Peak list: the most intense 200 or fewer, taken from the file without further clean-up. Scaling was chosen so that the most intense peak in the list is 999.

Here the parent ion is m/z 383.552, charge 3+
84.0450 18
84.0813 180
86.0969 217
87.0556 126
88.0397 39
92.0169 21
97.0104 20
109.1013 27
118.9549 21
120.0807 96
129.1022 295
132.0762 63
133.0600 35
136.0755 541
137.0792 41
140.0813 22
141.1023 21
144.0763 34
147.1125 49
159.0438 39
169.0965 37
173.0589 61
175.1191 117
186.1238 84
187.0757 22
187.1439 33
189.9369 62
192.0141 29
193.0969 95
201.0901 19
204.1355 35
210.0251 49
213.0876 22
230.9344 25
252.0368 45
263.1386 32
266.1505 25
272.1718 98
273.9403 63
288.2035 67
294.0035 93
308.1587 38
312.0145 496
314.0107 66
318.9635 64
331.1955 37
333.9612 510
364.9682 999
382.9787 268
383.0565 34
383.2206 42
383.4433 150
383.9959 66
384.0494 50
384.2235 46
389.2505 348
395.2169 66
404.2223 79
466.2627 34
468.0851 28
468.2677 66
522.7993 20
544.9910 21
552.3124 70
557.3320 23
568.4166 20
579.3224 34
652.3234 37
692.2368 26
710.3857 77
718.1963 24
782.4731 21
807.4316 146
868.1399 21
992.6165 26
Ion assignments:
175.1191  y1 +R
288.2035  y2 +I
389.2505  y3 +T
552.3124  y4 +Y
710.3857  y6 +GT
807.4316  y7 +P
404.2223  y7²⁺
468.2677  y8²⁺ +K
395.2169  y7-H2O²⁺
579.3224  b6-H2O
87.0556  a1
186.1238  a2
384.2235  int(KPGT)
84.0813  Imm-K-NH3
86.0969  Imm-L/I
136.0755  Imm-Y
137.0792  Imm-Y+i
Putative peptide: NVKPGTYTIR
Assignment confidence: 99%
Modified residues: none
Elemental formula: C51H85N15O15
Explained intensity: 33%
Backbone bonds with an ion: 7 of 9
Order taken from the database: N1-V2, G5-T6

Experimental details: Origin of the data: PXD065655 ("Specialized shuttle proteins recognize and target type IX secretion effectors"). Species: Flavobacterium johnsoniae. Recorded for this sample: strain: CJ1827 (streptomycin-resistant derivative of ATCC 17061); material: cell lysate; medium: Casitone Yeast Extract (CYE); extract: anti-GFP co-immunoprecipitation after DSSO cross-linking. Protease used: trypsin. The instrument was Q Exactive Plus. Where isotope peaks gave a fragment's charge, it was converted to its singly charged m/z.